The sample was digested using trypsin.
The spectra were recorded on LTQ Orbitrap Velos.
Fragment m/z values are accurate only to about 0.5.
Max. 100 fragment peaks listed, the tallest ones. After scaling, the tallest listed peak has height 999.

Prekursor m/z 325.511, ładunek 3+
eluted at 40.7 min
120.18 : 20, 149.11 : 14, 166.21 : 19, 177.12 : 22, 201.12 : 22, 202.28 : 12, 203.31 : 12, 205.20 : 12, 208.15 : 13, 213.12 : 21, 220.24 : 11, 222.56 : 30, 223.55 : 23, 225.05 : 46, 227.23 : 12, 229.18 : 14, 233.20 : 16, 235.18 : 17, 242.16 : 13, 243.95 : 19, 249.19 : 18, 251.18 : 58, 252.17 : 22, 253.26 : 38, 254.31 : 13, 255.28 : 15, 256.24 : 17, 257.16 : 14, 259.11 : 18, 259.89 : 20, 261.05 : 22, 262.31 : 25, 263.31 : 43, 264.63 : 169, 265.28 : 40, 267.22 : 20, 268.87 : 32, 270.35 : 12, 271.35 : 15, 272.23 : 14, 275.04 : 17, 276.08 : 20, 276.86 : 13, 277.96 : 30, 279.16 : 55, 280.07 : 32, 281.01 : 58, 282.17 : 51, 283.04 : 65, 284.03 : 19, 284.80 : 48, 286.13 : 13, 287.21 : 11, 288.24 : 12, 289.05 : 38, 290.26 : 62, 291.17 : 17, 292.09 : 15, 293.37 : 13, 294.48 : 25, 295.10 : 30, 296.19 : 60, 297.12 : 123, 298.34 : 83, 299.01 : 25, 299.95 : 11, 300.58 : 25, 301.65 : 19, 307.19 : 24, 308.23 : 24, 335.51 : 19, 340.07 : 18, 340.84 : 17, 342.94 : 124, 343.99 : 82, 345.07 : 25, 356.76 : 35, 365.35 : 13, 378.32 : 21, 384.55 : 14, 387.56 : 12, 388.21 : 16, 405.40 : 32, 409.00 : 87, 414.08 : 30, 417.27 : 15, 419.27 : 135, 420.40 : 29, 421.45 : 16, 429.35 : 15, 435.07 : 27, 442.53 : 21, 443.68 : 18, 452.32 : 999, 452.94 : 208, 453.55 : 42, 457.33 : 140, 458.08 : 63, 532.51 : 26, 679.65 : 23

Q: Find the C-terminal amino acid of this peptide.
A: F = phenylalanine.

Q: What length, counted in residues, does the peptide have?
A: Residue count: 8.

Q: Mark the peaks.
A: 263.31: y2, 419.27: y3, 532.51: y4, 409.00: y6^2, 452.32: y7^2, 296.19: b3, 120.18: Imm-F, 420.40: y3 M+1

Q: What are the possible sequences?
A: ASHFIRPF
Posterior probability: 99%
Competing matches: n/a

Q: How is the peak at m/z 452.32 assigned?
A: m/z 452.32, ion y7^2, the last 7 residues (SHFIRPF), charge 2+.

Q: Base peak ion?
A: The ion y7^2 gives the peak at m/z 452.32; it corresponds to the last 7 residues (SHFIRPF), charge 2+.

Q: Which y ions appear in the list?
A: y2, y3, y4, y6 and y7.